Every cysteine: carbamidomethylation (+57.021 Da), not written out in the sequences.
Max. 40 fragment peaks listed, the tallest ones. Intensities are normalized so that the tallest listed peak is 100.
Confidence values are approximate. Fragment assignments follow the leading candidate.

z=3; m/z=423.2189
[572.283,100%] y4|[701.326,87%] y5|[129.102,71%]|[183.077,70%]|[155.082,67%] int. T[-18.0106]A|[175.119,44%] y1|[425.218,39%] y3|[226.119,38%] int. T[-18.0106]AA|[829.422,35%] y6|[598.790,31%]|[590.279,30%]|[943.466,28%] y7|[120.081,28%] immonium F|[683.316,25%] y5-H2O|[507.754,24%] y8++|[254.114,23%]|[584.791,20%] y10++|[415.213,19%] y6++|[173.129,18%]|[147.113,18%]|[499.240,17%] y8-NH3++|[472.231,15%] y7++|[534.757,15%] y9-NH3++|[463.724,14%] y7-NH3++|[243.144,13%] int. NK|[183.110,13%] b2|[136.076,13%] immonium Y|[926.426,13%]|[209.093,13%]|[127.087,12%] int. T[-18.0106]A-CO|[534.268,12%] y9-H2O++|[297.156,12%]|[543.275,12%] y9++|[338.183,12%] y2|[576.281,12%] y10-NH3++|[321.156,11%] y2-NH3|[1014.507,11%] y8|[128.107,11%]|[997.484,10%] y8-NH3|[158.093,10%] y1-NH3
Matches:
1. VT[-18.0106]AANKEFSYR (high, 90%)
Calculated mass: 1266.6357 Da
Mass error: -0.6 ppm
Explained intensity: 71%
Bond coverage: 10 of 10
Protein: Thyroxine-binding globulin (LOC127375470, A0A8P4KNY5)
Location: 47-57
Observed mass: 1266.635 Da
Order not fixed by the main ion series: none

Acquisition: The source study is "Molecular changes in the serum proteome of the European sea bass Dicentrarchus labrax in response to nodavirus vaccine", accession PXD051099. Taxon: Dicentrarchus labrax. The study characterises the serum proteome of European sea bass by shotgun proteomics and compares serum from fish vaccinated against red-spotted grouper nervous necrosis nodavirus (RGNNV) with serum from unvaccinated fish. The sample: material: blood serum. Cleaved with trypsin. Acquisition was done on Orbitrap Exploris 480.